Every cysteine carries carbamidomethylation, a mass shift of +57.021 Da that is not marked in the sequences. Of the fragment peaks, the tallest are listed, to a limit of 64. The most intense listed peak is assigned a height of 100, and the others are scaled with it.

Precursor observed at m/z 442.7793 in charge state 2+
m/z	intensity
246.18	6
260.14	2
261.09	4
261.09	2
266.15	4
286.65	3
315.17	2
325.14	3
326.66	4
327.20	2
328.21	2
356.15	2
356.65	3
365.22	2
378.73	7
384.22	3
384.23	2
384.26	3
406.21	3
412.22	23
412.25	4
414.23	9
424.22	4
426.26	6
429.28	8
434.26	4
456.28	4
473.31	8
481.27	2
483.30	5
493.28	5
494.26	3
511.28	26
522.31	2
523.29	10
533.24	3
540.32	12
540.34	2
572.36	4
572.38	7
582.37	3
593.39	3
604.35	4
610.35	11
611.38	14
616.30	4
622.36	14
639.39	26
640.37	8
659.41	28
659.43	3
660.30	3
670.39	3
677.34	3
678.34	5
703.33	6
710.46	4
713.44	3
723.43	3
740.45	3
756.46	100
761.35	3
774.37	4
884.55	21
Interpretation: KPSVQVVK [99%]
Mods: none
Chemical formula: C40H73N11O11
Source protein: Probable cytosol aminopeptidase (pepA, Q9A7M9)
Organism: Caulobacter vibrioides
Precursor neutral mass: 883.544 Da
Stretches of unproven order: V7-K8
Peak annotations: 246.18 [y2] | 315.17 [internal-SVQ] | 327.20 [internal-VQV] | 378.73 [y7++] | 384.26 [a4] | 412.22 [internal-PSVQ] | 412.25 [b4] | 414.23 [internal-SVQV] | 434.26 [parent-NH3++] | 456.28 [y4-NH3] | 473.31 [y4] | 522.31 [b5-H2O] | 523.29 [b5-NH3] | 540.32 [b5] | 572.38 [y5] | 610.35 [internal-PSVQVV] | 611.38 [a6] | 622.36 [b6-NH3] | 639.39 [b6] | 659.41 [y6] | 756.46 [y7] | 884.55 [parent]

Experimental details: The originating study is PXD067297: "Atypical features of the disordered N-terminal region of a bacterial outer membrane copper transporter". Species sampled: Caulobacter vibrioides NA1000. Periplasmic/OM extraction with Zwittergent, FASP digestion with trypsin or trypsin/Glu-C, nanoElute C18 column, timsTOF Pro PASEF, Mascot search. Sample details: strain: NA1000; medium: PYE. The proteins had been digested by trypsin. Measurements were performed with timsTOF Pro as the instrument.